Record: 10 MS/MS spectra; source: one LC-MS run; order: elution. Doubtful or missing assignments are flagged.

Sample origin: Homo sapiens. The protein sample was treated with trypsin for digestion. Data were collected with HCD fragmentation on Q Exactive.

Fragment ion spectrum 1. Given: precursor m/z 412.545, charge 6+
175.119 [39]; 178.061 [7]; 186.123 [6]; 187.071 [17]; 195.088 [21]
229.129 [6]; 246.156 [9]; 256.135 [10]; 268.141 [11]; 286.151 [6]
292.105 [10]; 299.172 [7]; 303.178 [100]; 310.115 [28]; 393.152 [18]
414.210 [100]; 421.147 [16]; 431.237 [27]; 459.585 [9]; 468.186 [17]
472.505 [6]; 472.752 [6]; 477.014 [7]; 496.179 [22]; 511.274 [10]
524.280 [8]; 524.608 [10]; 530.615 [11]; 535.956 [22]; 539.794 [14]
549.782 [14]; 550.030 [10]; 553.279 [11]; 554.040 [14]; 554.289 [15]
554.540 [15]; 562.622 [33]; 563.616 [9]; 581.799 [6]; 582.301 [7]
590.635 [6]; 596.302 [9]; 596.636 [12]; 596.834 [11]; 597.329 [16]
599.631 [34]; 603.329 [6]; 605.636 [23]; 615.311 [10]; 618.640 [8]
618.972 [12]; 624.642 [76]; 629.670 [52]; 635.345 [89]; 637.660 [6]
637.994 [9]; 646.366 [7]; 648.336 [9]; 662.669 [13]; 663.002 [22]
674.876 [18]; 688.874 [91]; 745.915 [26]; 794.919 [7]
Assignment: none found

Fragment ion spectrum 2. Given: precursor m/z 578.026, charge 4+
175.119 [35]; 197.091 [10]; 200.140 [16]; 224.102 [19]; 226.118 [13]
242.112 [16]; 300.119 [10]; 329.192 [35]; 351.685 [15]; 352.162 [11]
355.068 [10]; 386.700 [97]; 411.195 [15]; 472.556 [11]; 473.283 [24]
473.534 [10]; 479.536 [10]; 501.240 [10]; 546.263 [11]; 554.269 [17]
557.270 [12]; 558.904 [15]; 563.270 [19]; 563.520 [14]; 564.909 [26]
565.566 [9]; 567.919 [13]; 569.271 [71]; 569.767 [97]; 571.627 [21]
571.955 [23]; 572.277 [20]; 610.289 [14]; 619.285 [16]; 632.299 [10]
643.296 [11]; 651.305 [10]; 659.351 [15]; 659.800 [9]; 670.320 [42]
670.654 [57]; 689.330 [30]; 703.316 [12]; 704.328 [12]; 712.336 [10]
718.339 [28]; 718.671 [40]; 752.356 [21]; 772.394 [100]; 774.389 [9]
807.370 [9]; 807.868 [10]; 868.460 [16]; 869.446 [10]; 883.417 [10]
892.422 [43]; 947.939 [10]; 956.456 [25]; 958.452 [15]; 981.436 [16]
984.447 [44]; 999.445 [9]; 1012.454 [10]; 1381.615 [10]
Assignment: unknown

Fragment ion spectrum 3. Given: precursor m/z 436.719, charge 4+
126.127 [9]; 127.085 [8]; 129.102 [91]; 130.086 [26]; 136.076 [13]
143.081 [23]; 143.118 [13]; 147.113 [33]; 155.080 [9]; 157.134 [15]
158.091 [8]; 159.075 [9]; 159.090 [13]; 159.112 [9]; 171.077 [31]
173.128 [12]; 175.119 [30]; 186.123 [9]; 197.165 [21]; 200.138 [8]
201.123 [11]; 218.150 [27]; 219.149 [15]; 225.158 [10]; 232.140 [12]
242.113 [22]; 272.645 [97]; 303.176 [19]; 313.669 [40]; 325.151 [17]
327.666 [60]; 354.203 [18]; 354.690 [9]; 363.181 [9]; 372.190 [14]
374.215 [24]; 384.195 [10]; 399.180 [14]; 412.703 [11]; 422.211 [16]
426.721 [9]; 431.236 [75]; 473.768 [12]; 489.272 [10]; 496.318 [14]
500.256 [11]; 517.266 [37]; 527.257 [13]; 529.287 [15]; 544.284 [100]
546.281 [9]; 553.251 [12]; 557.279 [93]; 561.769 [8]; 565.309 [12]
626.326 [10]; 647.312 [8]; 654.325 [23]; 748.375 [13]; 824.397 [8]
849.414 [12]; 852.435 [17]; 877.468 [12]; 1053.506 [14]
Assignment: none found

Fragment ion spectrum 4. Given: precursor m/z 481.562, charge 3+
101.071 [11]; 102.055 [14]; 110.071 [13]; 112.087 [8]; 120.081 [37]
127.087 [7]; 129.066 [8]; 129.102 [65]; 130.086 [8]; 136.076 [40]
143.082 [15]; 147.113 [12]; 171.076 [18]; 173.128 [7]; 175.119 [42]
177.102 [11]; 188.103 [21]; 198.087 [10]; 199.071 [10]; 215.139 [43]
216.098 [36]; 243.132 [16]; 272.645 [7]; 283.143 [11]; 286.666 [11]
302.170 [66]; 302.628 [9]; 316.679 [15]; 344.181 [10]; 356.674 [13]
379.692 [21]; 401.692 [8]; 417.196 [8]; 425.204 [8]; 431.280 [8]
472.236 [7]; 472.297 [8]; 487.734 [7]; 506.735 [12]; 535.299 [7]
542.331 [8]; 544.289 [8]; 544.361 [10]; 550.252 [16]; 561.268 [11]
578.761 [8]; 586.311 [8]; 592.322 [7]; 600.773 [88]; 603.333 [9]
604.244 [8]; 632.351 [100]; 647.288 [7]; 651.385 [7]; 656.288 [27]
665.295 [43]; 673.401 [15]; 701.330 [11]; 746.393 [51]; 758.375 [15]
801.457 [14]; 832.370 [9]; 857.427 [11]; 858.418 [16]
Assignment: IETSYMDGTNRR, high, 98%
Monoisotopic mass: 1441.6620 Da
Protein: Nidogen-1 (NID1, P14543)
Ions assigned: 102.055 imm(E), 112.087 imm(R-NH3), 136.076 imm(Y), 175.119 y1, 215.139 a2, 243.132 b2, 302.170 y5++, 344.181 b3, 425.204 y7++, 506.735 y8++, 550.252 y9++, 586.311 y5-NH3, 600.773 y10++, 603.333 y5, 656.288 y11-H2O++, 665.295 y11++, 701.330 y6-NH3, 832.370 y7-NH3

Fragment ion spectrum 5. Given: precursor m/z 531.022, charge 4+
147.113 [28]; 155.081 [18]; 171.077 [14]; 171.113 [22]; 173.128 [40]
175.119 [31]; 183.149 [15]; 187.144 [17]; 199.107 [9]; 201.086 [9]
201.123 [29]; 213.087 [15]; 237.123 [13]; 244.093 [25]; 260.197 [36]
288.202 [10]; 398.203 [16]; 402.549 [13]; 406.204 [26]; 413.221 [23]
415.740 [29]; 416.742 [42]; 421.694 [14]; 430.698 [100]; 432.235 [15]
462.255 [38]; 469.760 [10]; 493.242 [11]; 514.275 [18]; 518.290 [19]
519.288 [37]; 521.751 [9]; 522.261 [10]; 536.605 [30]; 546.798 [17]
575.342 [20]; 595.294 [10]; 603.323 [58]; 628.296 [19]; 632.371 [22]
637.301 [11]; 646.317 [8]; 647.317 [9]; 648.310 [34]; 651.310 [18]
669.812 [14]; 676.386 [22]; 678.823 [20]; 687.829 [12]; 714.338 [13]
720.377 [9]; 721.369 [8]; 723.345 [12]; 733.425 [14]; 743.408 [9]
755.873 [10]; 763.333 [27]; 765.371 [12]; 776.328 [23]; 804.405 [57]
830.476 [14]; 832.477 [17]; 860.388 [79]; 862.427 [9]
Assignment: EAMLKHRDYETATLSDIK, high, 99%
Monoisotopic mass: 2120.0572 Da
Protein: Alpha-actinin-4 (ACTN4, O43707)
Ions assigned: 147.113 y1, 201.086 b2, 260.197 y2, 462.255 y4, 575.342 y5, 637.301 b10++, 676.386 y6, 678.823 b11-H2O++, 687.829 b11++, 714.338 b12-H2O++, 723.345 b12++

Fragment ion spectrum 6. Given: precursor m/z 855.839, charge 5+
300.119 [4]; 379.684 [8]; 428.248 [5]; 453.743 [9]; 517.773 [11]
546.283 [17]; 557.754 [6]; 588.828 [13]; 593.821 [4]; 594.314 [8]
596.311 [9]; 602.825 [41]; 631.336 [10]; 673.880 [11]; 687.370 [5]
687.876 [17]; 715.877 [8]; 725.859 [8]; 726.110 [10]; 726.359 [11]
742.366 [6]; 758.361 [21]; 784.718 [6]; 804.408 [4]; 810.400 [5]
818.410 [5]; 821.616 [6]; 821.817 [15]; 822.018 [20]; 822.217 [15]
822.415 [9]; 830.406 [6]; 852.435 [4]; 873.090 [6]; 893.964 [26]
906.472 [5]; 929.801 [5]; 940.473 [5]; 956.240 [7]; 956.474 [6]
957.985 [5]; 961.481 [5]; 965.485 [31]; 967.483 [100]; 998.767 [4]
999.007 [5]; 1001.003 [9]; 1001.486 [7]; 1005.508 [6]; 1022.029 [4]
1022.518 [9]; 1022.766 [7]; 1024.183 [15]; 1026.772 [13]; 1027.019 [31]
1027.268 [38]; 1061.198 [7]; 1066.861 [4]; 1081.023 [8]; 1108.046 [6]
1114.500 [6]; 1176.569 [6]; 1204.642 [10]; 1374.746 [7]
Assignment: no peptide assigned

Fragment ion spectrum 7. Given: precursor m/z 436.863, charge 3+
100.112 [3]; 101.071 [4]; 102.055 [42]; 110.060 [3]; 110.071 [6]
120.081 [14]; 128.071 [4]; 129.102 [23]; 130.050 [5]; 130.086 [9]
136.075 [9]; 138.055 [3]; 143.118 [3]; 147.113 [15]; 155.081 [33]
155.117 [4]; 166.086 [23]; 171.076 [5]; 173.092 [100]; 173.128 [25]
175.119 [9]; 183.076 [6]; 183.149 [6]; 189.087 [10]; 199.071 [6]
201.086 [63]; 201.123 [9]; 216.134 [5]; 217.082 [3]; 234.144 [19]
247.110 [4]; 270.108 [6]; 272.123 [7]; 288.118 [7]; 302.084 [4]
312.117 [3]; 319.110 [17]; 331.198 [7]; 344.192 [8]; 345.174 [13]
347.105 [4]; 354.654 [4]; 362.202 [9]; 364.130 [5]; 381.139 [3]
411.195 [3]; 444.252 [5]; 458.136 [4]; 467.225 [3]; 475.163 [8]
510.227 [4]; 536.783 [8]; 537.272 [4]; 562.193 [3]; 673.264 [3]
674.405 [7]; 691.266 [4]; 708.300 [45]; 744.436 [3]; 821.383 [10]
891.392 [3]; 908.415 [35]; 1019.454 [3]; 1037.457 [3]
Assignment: no peptide assigned

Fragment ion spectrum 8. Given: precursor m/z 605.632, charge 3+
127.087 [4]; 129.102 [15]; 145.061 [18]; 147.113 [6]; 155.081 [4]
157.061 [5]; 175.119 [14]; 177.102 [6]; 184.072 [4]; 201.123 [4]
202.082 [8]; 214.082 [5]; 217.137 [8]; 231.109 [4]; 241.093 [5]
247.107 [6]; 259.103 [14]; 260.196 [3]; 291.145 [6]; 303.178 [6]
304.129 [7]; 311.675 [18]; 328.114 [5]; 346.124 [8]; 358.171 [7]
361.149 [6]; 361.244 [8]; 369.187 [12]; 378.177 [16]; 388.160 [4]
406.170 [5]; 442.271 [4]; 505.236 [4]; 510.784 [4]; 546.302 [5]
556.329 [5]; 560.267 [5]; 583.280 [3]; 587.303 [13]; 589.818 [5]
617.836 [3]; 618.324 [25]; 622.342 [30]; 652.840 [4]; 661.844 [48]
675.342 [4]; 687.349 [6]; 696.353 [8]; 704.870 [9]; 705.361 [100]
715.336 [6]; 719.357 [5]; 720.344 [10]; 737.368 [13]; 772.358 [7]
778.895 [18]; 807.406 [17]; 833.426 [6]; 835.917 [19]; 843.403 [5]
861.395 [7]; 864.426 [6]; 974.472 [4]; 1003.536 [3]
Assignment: none found

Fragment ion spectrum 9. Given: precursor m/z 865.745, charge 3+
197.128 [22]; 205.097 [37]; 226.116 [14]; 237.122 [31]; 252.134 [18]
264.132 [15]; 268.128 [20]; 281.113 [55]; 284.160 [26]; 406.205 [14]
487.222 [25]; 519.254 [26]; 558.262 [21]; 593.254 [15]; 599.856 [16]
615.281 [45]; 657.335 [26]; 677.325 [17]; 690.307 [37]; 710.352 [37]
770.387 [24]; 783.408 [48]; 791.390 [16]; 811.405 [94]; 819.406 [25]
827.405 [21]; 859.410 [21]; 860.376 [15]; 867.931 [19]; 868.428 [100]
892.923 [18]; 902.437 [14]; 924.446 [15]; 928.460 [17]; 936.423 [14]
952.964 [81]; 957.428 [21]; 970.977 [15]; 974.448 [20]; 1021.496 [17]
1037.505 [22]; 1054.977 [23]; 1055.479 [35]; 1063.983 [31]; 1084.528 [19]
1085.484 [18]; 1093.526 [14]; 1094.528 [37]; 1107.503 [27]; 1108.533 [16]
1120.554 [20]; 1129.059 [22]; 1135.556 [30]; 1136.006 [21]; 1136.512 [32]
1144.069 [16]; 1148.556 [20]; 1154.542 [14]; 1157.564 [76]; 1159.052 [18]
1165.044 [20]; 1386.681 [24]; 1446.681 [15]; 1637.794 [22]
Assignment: no peptide assigned

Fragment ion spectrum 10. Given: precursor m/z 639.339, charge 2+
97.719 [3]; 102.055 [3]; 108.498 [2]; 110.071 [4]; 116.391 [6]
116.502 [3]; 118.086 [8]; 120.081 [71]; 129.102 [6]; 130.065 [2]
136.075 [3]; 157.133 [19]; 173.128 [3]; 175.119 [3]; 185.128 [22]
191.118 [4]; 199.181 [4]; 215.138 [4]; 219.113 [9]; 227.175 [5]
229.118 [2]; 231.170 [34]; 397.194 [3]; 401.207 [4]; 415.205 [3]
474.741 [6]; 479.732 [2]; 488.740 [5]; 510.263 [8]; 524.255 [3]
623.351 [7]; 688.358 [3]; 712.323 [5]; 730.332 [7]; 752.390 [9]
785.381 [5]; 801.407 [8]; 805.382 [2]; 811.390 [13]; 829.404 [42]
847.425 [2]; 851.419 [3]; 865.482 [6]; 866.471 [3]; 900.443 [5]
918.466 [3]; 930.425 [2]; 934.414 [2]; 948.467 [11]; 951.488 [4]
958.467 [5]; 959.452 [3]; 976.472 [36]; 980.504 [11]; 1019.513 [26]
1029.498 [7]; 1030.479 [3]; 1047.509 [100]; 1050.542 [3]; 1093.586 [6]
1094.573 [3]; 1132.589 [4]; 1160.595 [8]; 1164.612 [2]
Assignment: no confident match